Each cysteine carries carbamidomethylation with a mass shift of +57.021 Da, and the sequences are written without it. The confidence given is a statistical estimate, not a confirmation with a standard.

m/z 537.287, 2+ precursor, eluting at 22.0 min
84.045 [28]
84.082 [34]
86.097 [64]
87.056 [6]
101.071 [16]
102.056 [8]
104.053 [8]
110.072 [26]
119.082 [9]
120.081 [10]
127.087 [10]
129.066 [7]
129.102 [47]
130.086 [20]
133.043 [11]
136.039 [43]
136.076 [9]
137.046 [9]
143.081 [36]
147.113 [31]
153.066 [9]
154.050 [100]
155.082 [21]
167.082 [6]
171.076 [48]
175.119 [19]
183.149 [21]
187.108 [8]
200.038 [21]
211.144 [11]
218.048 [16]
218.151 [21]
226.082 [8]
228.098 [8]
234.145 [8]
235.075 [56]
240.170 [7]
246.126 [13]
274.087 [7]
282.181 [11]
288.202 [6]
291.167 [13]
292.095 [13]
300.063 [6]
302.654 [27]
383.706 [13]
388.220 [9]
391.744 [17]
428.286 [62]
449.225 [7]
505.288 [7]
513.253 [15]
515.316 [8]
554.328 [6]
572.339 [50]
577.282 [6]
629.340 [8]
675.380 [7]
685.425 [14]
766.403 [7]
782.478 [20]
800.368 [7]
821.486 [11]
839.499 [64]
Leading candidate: SM(+15.99)GPIGSPLAK
Probability correct: 99%
Mods: oxidation on M2 | Bonds covered: 8 of 10 | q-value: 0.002 | Cleavage: one end was not made by the enzyme | Order not shown by the fragments: S1-M2, P8-L9
Peak annotations:
84.082: immonium K-17
86.097: immonium L/I
104.053: immonium M
129.102: y1-18
130.086: y1-17
147.113: y1
171.076: b2-64
218.151: y2
228.098: b3-64
235.075: b2
274.087: b3-18
282.181: internal PLA
292.095: b3
391.744: y8(2+)
428.286: y4
505.288: precursor-64(2+)
515.316: y5
554.328: y6-18
572.339: y6
685.425: y7
782.478: y8
821.486: y9-18
839.499: y9

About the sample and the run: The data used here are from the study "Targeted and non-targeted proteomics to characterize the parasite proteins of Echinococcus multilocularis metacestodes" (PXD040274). Taxonomy: Echinococcus multilocularis. Recorded for this sample: material: metacestode vesicle tissue; method: nanoLC C18, Q Exactive, data-dependent label-free. The enzyme used for digestion was trypsin. Dissociation method: HCD.